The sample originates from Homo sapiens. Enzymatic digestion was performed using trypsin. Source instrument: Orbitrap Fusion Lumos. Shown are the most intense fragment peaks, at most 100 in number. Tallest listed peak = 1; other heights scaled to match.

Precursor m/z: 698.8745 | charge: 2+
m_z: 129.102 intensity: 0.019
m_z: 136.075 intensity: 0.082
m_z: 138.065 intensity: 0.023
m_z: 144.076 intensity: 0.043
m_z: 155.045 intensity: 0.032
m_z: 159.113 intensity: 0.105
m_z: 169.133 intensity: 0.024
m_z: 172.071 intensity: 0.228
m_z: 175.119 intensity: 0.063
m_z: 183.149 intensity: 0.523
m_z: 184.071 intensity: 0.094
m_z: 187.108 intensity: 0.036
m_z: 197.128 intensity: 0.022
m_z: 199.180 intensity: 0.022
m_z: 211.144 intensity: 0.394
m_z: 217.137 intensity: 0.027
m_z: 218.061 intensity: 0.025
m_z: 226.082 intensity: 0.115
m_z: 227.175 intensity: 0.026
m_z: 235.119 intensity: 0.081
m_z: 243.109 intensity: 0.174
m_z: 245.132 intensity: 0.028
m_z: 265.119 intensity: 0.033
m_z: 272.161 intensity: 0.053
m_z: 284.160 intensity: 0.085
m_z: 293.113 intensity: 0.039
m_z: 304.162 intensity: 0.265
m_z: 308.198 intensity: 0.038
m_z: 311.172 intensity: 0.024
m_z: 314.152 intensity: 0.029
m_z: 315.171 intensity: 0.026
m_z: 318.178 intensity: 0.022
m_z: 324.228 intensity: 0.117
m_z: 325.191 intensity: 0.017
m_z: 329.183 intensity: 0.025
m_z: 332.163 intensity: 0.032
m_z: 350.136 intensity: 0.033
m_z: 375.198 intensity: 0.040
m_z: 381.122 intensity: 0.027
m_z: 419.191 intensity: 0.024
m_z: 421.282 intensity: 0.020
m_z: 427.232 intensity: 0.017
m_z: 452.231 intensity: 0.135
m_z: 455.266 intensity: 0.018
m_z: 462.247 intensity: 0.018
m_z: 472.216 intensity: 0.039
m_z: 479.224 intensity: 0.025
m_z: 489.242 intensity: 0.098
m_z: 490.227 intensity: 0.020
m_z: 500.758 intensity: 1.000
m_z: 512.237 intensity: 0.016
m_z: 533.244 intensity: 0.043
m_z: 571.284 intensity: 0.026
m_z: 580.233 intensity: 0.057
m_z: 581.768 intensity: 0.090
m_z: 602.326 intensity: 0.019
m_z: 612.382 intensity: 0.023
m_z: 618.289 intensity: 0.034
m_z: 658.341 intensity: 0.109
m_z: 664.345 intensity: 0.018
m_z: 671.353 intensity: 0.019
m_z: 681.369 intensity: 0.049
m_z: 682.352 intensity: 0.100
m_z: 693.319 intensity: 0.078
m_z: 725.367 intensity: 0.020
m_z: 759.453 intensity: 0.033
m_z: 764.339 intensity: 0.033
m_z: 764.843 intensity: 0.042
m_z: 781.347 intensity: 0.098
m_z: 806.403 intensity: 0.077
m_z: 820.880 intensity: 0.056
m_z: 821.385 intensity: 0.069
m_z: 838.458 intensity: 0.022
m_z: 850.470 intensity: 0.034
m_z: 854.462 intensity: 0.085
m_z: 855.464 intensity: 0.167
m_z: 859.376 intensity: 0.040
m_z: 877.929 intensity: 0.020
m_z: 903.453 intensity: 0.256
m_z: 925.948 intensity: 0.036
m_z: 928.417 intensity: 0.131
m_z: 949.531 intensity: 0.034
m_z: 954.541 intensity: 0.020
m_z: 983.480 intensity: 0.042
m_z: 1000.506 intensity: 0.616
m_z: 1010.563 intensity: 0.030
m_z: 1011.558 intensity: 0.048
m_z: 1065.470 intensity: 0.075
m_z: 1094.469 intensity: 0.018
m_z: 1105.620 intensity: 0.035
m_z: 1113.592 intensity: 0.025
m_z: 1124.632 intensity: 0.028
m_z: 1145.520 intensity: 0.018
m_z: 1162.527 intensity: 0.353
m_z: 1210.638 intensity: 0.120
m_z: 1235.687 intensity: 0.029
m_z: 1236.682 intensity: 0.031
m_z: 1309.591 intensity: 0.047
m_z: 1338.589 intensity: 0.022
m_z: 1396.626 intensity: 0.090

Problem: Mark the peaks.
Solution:
175.119  y1
580.233  y4
693.319  y5
806.403  y6
903.453  y7
452.231  y7++
1000.506  y8
500.758  y8++
1113.592  y9
1210.638  y10
187.108  b2
284.160  b3
983.480  y8-NH3
159.113  a2
308.198  internal PLP
324.228  internal PLI
421.282  internal LPPL
455.266  internal PLIM

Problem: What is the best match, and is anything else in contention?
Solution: SVPLPPLIMNC[+57.0215]R
P(correct): 99%

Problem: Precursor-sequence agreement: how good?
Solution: That is an error of -1.6 ppm, since the calculated m/z is 698.8756.